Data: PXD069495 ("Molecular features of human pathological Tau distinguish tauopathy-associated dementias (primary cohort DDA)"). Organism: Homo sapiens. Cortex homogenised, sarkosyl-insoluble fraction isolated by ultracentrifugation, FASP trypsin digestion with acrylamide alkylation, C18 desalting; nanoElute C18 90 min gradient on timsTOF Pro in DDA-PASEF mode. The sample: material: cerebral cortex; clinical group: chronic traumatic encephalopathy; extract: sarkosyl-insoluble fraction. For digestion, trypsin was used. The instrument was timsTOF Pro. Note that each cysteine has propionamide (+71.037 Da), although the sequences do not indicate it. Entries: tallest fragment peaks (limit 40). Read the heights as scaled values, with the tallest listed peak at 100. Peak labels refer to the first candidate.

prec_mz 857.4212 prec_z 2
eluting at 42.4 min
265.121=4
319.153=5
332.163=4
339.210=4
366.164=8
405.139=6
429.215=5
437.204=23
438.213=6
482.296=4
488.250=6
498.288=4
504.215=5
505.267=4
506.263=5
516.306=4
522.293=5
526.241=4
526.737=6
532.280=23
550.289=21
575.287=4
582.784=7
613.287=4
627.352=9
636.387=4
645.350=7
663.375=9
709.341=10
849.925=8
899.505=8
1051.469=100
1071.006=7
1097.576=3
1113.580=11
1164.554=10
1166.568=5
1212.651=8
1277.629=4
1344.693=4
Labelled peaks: 709.341: y7 | 1051.469: y10 +PAC | 526.241: y10²⁺ | 1164.554: y11 +L | 582.784: y11²⁺ | 1277.629: y12 +L | 366.164: b3 +TTY | 437.204: b4 +A | 550.289: b5 +L | 663.375: b6 +L | 532.280: b5-H2O | 645.350: b6-H2O | 522.293: a5
Proposed peptide: TTYALLPACGPHGDAR, 90%
Protein: NAC-alpha domain-containing protein 1 (NACAD, O15069)
Protein positions: 183-198
Species: Homo sapiens
Order not fixed by the main ion series: T1-Y3, P7-C9, G10-R16